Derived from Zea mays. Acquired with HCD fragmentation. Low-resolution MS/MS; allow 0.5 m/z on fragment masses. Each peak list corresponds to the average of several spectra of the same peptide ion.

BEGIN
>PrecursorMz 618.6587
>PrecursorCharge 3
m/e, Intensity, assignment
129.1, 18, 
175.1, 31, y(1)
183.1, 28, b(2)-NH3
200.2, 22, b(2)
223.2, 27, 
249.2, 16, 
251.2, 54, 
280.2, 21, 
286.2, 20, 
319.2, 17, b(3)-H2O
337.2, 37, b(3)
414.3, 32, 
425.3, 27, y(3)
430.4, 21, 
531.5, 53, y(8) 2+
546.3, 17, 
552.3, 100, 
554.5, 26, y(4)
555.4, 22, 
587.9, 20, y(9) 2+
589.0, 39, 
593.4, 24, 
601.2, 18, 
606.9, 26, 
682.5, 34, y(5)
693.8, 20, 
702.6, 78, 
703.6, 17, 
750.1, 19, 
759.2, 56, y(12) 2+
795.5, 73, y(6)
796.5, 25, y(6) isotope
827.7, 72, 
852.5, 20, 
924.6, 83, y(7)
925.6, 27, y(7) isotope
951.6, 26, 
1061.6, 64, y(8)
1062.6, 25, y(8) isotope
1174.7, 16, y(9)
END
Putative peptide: AQHLTQ[Deamidated]IHELQEHLR [confident, 99%]
Bonds covered: 10 of 14 | Residues the ladder does not order: A1-Q2, L4-Q6, H13-L14